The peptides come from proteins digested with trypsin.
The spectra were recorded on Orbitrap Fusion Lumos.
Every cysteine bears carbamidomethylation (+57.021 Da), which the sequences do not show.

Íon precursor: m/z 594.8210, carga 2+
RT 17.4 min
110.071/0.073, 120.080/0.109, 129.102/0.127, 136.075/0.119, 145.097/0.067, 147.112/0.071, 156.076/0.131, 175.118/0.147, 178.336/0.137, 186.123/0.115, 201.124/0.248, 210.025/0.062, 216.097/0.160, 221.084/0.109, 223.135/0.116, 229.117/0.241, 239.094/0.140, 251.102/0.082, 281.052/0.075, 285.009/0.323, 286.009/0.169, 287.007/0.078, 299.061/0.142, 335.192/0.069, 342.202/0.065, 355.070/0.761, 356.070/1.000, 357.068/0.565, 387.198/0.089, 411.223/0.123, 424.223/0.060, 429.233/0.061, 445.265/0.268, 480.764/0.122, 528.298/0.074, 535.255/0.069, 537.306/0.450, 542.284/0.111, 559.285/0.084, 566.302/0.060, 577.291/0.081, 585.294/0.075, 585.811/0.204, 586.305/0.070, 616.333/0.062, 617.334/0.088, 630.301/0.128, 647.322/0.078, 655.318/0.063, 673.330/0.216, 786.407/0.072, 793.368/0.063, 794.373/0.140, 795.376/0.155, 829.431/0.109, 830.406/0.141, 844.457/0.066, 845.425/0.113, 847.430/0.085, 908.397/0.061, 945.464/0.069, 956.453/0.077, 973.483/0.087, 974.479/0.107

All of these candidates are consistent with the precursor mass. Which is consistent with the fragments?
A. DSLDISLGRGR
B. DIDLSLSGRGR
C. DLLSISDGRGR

Option C: DLLSISDGRGR.

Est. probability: 0.99
Annotated peaks: 537.306 is y10++; 445.265 is y4; 201.124 is a2; 229.117 is b2; 585.811 is parent-H2O++; 175.118 is y1; 830.406 is y8-NH3; 630.301 is y6-NH3; 411.223 is b4-H2O; 480.764 is y9++; 542.284 is y5-H2O; 829.431 is y8-H2O; 847.430 is y8; 647.322 is y6; 528.298 is y10-H2O++; 586.305 is parent-NH3++; 342.202 is b3; 429.233 is b4; 424.223 is y8++